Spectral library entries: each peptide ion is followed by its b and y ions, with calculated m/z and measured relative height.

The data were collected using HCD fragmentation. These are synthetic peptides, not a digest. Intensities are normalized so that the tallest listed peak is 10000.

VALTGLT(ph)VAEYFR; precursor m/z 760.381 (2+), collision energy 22
mz 685.330 height 10000 id y5
mz 1135.518 height 6299 id y9
mz 618.787 height 4700 id y10 2+
mz 675.329 height 4700 id y11 2+
mz 614.293 height 4399 id y4
mz 965.413 height 3799 id y7
mz 385.245 height 3501 id b4
mz 284.197 height 2600 id b3
mz 906.470 height 2600 id b9
mz 322.187 height 2400 id y2
mz 784.399 height 2400 id y6
mz 171.113 height 2300 id b2
mz 1236.566 height 2300 id y10
mz 1078.497 height 2000 id y8
mz 175.119 height 1899 id y1
mz 485.251 height 1899 id y3

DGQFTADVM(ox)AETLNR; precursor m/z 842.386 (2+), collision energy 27
mz 301.114 height 10000 id b3
mz 1135.541 height 9077 id y10
mz 1236.589 height 8687 id y11
mz 1064.504 height 8423 id y9
mz 850.409 height 6313 id y7
mz 703.373 height 4343 id y6
mz 503.294 height 4211 id y4
mz 949.477 height 3816 id y8
mz 1383.657 height 3816 id y12
mz 448.183 height 2764 id b4
mz 289.162 height 2106 id y2
mz 632.336 height 2106 id y5
mz 173.056 height 1842 id b2
mz 549.230 height 1710 id b5
mz 402.246 height 1578 id y3
mz 175.119 height 1184 id y1
mz 620.267 height 1053 id b6
mz 692.332 height 1053 id y12 2+
mz 735.294 height 1053 id b7
mz 834.363 height 921 id b8
mz 618.798 height 395 id y11 2+
mz 568.274 height 263 id y10 2+
mz 981.398 height 263 id b9
mz 1181.478 height 263 id b11

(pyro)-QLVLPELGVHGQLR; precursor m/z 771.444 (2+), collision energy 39
mz 1105.611 height 10000 id y10
mz 766.432 height 3999 id y7
mz 610.342 height 3201 id y5
mz 879.516 height 3201 id y8
mz 324.192 height 2000 id b3
mz 473.283 height 2000 id y4
mz 1008.559 height 1600 id y9
mz 553.309 height 1400 id y10 2+
mz 440.262 height 900 id y8 2+
mz 175.119 height 800 id y1
mz 709.410 height 800 id y6
mz 535.306 height 500 id b10 2+
mz 1218.695 height 500 id y11
mz 225.123 height 300 id b2
mz 288.203 height 300 id y2
mz 383.720 height 300 id y7 2+
mz 437.276 height 300 id b4
mz 504.783 height 300 id y9 2+
mz 416.262 height 200 id y3
mz 1069.604 height 100 id b10

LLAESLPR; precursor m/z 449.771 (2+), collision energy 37
mz 672.367 height 10000 id y6
mz 472.288 height 4199 id y4
mz 601.330 height 2400 id y5
mz 227.175 height 2200 id b2
mz 272.172 height 1801 id y2
mz 785.452 height 1600 id y7
mz 175.119 height 700 id y1
mz 385.256 height 500 id y3
mz 298.213 height 200 id b3

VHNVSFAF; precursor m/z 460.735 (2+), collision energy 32
mz 166.086 height 10000 id y1
mz 351.178 height 2700 id b3
mz 237.135 height 2200 id b2
mz 450.246 height 1600 id b4
mz 684.346 height 1500 id b6
mz 537.278 height 1400 id b5
mz 755.383 height 600 id b7
mz 384.192 height 100 id y3

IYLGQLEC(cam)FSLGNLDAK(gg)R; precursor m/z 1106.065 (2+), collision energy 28
mz 887.469 height 10000 id y7
mz 1087.585 height 8799 id y9
mz 1394.684 height 7202 id y11
mz 1523.727 height 7002 id y12
mz 967.991 height 6699 id y16 2+
mz 1234.654 height 5000 id y10
mz 911.449 height 4600 id y15 2+
mz 277.155 height 4099 id b2
mz 1000.553 height 3999 id y8
mz 1636.811 height 3701 id y13
mz 488.294 height 3301 id y3
mz 575.319 height 2800 id b5
mz 1049.523 height 2800 id y17 2+
mz 603.321 height 2700 id y4
mz 175.119 height 2400 id y1
mz 830.448 height 2100 id y6
mz 688.403 height 2000 id b6
mz 716.405 height 1700 id y5
mz 817.445 height 1300 id b7
mz 1124.544 height 1300 id b9
mz 1821.891 height 1300 id y15
mz 390.239 height 1000 id b3
mz 417.257 height 1000 id y2
mz 977.476 height 900 id b8
mz 818.909 height 700 id y13 2+
mz 882.939 height 600 id y14 2+
mz 1324.661 height 600 id b11
mz 447.260 height 500 id b4
mz 762.367 height 500 id y12 2+
mz 1211.577 height 500 id b10
mz 1608.809 height 400 id b14
mz 1764.870 height 400 id y14
mz 1934.975 height 400 id y16
mz 1381.682 height 300 id b12
mz 1723.836 height 300 id b15

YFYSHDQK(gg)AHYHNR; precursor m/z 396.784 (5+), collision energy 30
mz 473.892 height 10000 id y10 3+
mz 589.284 height 9502 id y4
mz 502.903 height 9102 id y11 3+
mz 426.221 height 7900 id y3
mz 641.805 height 6899 id y9 2+
mz 557.257 height 4800 id y12 3+
mz 726.343 height 4600 id y5
mz 363.675 height 4500 id y5 2+
mz 289.162 height 3501 id y2
mz 797.380 height 2600 id y6
mz 399.194 height 2500 id y6 2+
mz 295.146 height 2400 id y4 2+
mz 175.119 height 2300 id y1
mz 710.335 height 2100 id y10 2+
mz 213.614 height 1500 id y3 2+
mz 584.292 height 1400 id y8 2+
mz 520.263 height 1300 id y7 2+
mz 311.139 height 1200 id b2
mz 753.851 height 1100 id y11 2+
mz 1039.518 height 400 id y7

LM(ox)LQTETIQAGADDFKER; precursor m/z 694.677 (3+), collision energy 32
mz 261.127 height 10000 id b2
mz 937.437 height 8599 id y8
mz 1008.474 height 7798 id y9
mz 1136.533 height 4399 id y10
mz 911.453 height 3899 id y16 2+
mz 790.881 height 3201 id y14 2+
mz 694.352 height 3000 id y5
mz 579.325 height 2800 id y4
mz 809.379 height 2300 id y6
mz 374.211 height 1899 id b3
mz 880.416 height 1700 id y7
mz 469.222 height 1600 id y8 2+
mz 504.741 height 1600 id y9 2+
mz 854.910 height 1500 id y15 2+
mz 175.119 height 1400 id y1
mz 568.770 height 1400 id y10 2+
mz 675.836 height 1200 id y12 2+
mz 833.407 height 1200 id b7
mz 740.357 height 1100 id y13 2+
mz 1249.617 height 1100 id y11
mz 502.269 height 1000 id b4
mz 1350.665 height 1000 id y12
mz 304.162 height 900 id y2
mz 432.257 height 800 id y3
mz 625.312 height 800 id y11 2+
mz 732.360 height 800 id b6
mz 440.712 height 700 id y7 2+
mz 1580.755 height 700 id y14
mz 290.166 height 400 id y4 2+
mz 405.193 height 400 id y6 2+
mz 603.317 height 400 id b5
mz 984.970 height 400 id y17 2+
mz 347.680 height 300 id y5 2+
mz 946.491 height 300 id b8
mz 1479.707 height 300 id y13

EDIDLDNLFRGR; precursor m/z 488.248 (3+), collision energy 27
mz 553.291 height 10000 id y9 2+
mz 495.778 height 4099 id y8 2+
mz 439.236 height 2800 id y7 2+
mz 609.833 height 2200 id y10 2+
mz 381.722 height 1600 id y6 2+
mz 667.347 height 700 id y11 2+
mz 245.077 height 500 id b2

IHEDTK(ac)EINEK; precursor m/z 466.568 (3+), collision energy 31
mz 632.325 height 10000 id y5
mz 251.150 height 6802 id b2
mz 390.198 height 6802 id y3
mz 503.282 height 6401 id y4
mz 147.113 height 4399 id y1
mz 380.193 height 4099 id b3
mz 495.220 height 3601 id b4
mz 596.267 height 2600 id b5
mz 276.155 height 2400 id y2
mz 766.373 height 1400 id b6
mz 401.719 height 1200 id y6 2+
mz 895.416 height 900 id b7
mz 802.430 height 500 id y6
mz 252.145 height 400 id y4 2+

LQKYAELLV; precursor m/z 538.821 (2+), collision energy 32
mz 846.472 height 10000 id b7
mz 118.086 height 6802 id y1
mz 733.388 height 5298 id b6
mz 231.170 height 4700 id y2
mz 959.556 height 3101 id b8
mz 242.150 height 2900 id b2
mz 423.740 height 2800 id b7 2+
mz 835.492 height 2400 id y7
mz 480.282 height 1899 id b8 2+

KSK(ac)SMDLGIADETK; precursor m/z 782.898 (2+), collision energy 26
mz 1436.694 height 10000 id y13
mz 1179.556 height 9600 id y11
mz 248.160 height 8999 id y2
mz 846.457 height 8198 id y8
mz 563.267 height 6602 id y5
mz 733.373 height 6602 id y7
mz 719.339 height 6299 id b6
mz 1317.635 height 5898 id b12
mz 1002.529 height 5698 id b9
mz 1188.593 height 5698 id b11
mz 377.203 height 4700 id y3
mz 961.484 height 4700 id y9
mz 1349.662 height 3899 id y12
mz 1418.683 height 3899 id b13
mz 147.113 height 3799 id y1
mz 492.230 height 3799 id y4
mz 832.423 height 3501 id b7
mz 1092.524 height 3501 id y10
mz 1073.566 height 3201 id b10
mz 889.445 height 3000 id b8
mz 386.240 height 2900 id b3
mz 718.851 height 2200 id y13 2+
mz 675.334 height 1899 id y12 2+
mz 709.845 height 1899 id b13 2+
mz 216.134 height 1500 id b2
mz 604.312 height 1300 id b5
mz 676.351 height 1300 id y6
mz 473.272 height 600 id b4
mz 501.768 height 500 id b9 2+
mz 594.800 height 400 id b11 2+
mz 659.321 height 400 id b12 2+